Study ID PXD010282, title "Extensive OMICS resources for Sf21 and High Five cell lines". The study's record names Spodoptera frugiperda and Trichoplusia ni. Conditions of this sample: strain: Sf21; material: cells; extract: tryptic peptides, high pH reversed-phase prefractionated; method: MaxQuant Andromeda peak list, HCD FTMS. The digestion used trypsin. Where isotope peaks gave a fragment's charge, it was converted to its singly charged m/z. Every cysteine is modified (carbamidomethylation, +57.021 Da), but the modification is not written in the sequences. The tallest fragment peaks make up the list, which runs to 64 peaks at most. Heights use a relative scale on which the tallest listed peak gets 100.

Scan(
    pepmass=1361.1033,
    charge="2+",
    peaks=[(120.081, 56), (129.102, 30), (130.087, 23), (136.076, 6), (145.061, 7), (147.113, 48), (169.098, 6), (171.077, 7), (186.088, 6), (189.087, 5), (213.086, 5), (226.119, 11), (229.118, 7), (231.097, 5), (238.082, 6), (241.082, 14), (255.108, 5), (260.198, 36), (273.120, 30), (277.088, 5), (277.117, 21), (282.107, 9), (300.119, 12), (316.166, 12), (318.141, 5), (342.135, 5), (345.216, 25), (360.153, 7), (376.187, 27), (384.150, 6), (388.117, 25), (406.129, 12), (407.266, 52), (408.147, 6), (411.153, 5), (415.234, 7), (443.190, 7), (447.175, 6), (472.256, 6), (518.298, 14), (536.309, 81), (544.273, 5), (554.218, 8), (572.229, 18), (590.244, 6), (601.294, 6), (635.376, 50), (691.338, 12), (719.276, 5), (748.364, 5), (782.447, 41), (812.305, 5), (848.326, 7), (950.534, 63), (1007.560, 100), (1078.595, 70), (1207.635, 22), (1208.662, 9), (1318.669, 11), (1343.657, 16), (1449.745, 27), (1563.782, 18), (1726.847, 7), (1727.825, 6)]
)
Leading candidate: SGQSTEEEM(+15.99)YNNQEAGPAFVEFLK (99%)
Modified residues: oxidation on M9 | Error: +0.3 ppm | Share of listed intensity explained: 85% | Backbone bonds with an ion: 18 of 23 | Measured neutral mass: 2720.192 Da
Assignments:
* 147.113 = y_1
* 260.198 = y_2
* 407.266 = y_3
* 536.309 = y_4
* 635.376 = y_5
* 782.447 = y_6
* 950.534 = y_8
* 1007.560 = y_9
* 1078.595 = y_10
* 1207.635 = y_11
* 1449.745 = y_13
* 1563.782 = y_14
* 1726.847 = y_15
* 145.061 = b_2
* 273.120 = b_3
* 360.153 = b_4
* 590.244 = b_6
* 848.326 = b_8
* 129.102 = y_1-H2O
* 130.087 = y_1-NH3
* 518.298 = y_4-H2O
* 1318.669 = y_12-NH3
* 255.108 = b_3-H2O
* 443.190 = b_5-H2O
* 572.229 = b_6-H2O
* 169.098 = int(PA)
* 171.077 = int(ST-H2O)
* 186.088 = int(GQ)
* 189.087 = int(ST)
* 213.086 = int(TE-H2O)
* 226.119 = int(AGP)
* 229.118 = int(VE)
* 231.097 = int(TE)
* 277.088 = int(EM(+15.99))
* 277.117 = int(EF)
* 316.166 = int(PAF)
* 376.187 = int(FVE)
* 388.117 = int(EEM(+15.99)-H2O)
* 406.129 = int(EEM(+15.99))
* 415.234 = int(PAFV)
* 447.175 = int(STEE)
* 120.081 = immonium F
* 136.076 = immonium Y